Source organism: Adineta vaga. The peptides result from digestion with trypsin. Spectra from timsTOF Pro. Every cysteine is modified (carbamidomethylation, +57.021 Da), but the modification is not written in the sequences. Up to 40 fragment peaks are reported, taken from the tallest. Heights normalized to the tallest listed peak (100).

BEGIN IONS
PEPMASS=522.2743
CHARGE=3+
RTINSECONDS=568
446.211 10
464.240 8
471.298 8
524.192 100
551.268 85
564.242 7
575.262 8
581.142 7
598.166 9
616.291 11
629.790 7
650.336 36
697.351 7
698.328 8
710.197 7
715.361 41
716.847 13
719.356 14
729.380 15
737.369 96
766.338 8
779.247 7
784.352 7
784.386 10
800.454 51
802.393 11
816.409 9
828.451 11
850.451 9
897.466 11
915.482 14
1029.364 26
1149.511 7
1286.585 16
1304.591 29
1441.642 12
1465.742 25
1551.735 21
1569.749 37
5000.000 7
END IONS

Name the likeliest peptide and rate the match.
VKKDDEISVSSETK
Assignment confidence: almost certain, 99%
Other candidates: none close

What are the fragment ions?
y4 at 464.240 | y5 at 551.268 | y6 at 650.336 | y7 at 737.369 | y8 at 850.451 | y13 at 1465.742 | b4 at 471.298 | b6 at 715.361 | b7 at 828.451 | b8 at 915.482 | y7-H2O at 719.356 | b6-H2O at 697.351 | b6-NH3 at 698.328 | b8-H2O at 897.466 | a7 at 800.454